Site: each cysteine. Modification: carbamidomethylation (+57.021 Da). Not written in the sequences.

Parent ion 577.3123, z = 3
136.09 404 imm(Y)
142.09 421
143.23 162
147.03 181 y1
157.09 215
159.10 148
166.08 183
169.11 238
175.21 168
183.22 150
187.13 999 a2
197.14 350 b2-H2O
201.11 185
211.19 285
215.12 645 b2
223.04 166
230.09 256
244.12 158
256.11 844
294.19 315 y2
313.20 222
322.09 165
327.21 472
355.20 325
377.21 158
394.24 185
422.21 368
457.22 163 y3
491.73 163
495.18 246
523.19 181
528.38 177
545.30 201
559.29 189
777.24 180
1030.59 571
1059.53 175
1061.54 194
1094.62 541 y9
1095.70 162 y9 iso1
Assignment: ITLNGHPLTLNVYM[Oxidation]K - fairly high, 90%
Calculated mass: 1728.9233 Da; Precursor error: -4.7 ppm; Bonds covered: 5 of 14; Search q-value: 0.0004; Protein: ABC transporter domain-containing protein (AB1Y20_013293, A0AB34IN09); Residues: 65-79; Taxon: Prymnesium parvum; Neutral mass: 1728.915 Da; Order not shown by the fragments: I1-T2, L3-H6, P7-V12

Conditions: The biological source of the sample is Prymnesium parvum. Proteins were digested with trypsin. Instrument: Orbitrap Fusion, HCD. Expect fragment mass errors of up to 0.5 m/z.